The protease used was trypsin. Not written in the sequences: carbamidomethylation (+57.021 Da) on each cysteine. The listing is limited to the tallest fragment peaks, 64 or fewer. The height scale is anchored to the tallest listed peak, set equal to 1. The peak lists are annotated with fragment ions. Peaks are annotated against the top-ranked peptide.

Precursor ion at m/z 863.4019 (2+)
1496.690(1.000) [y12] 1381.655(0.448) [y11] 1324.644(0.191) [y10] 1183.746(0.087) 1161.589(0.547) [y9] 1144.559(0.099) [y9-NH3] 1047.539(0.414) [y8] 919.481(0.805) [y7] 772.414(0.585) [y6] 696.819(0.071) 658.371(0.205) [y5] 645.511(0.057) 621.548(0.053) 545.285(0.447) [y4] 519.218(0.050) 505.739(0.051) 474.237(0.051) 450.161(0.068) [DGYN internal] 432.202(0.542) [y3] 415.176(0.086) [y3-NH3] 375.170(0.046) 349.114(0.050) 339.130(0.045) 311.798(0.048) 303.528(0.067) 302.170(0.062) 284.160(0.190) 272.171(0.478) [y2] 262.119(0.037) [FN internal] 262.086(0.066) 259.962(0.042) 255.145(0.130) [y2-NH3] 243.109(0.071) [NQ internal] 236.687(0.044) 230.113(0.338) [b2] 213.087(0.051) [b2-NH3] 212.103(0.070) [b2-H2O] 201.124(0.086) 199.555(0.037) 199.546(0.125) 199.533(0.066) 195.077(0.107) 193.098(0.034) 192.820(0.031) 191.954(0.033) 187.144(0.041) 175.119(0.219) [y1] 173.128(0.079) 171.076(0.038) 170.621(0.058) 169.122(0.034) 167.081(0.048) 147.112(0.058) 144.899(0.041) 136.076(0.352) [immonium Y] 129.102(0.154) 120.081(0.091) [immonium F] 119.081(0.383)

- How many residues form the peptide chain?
  Peptide length = 14 residues.

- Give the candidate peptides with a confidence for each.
  1. TQDGYNQFNILCPR [high, 99%]

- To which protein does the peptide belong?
  Guanine nucleotide exchange factor mss4,putative (G4LUP9), residues 17 to 30.

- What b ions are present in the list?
  b2.

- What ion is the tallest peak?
  Identity of m/z 1496.690: y12 - the last 12 residues (DGYNQFNILCPR), charge 1+.